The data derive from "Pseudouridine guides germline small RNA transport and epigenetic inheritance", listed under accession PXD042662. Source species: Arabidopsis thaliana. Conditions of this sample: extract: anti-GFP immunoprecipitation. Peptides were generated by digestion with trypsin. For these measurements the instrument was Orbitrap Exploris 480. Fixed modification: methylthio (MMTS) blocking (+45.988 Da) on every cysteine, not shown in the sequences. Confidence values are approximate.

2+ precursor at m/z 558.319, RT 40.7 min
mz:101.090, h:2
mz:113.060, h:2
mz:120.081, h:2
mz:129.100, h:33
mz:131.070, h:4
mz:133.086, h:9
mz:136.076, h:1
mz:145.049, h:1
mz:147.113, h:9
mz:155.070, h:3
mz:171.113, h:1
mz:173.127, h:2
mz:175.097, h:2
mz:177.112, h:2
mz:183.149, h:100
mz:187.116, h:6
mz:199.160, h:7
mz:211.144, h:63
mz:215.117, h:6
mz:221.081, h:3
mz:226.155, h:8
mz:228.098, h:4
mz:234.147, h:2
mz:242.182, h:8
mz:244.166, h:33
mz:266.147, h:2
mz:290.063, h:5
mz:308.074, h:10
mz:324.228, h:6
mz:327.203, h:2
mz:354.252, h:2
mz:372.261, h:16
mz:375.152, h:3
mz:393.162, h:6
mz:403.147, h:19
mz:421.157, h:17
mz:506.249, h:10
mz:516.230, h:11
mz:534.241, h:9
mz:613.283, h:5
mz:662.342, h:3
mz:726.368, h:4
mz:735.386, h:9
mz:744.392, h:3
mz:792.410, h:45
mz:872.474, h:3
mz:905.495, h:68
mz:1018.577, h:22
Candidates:
1) PLLGCTIKPK, confident, 99%
Formula: C50H90N12O12S2
Theoretical neutral mass: 1114.6243 Da
Order not fixed by the main ion series: C5-I7
Fragment matches:
mz:101.090, h:2, id:?
mz:113.060, h:2, id:?
mz:120.081, h:2, id:?
mz:129.100, h:33, id:?
mz:131.070, h:4, id:?
mz:133.086, h:9, id:?
mz:136.076, h:1, id:?
mz:145.049, h:1, id:?
mz:147.113, h:9, id:y1
mz:155.070, h:3, id:?
mz:171.113, h:1, id:internal-LG
mz:173.127, h:2, id:?
mz:175.097, h:2, id:?
mz:177.112, h:2, id:?
mz:183.149, h:100, id:a2
mz:187.116, h:6, id:?
mz:199.160, h:7, id:?
mz:211.144, h:63, id:b2
mz:215.117, h:6, id:?
mz:221.081, h:3, id:?
mz:226.155, h:8, id:y2-H2O
mz:228.098, h:4, id:?
mz:234.147, h:2, id:?
mz:242.182, h:8, id:?
mz:244.166, h:33, id:y2
mz:266.147, h:2, id:?
mz:290.063, h:5, id:internal-GCT-H2O
mz:308.074, h:10, id:internal-GCT
mz:324.228, h:6, id:b3
mz:327.203, h:2, id:?
mz:354.252, h:2, id:y3-H2O
mz:372.261, h:16, id:y3
mz:375.152, h:3, id:?
mz:393.162, h:6, id:?
mz:403.147, h:19, id:?
mz:421.157, h:17, id:internal-LGCT
mz:506.249, h:10, id:?
mz:516.230, h:11, id:?
mz:534.241, h:9, id:?
mz:613.283, h:5, id:b6-H2O
mz:662.342, h:3, id:?
mz:726.368, h:4, id:b7-H2O
mz:735.386, h:9, id:y6
mz:744.392, h:3, id:?
mz:792.410, h:45, id:y7
mz:872.474, h:3, id:b8
mz:905.495, h:68, id:y8
mz:1018.577, h:22, id:y9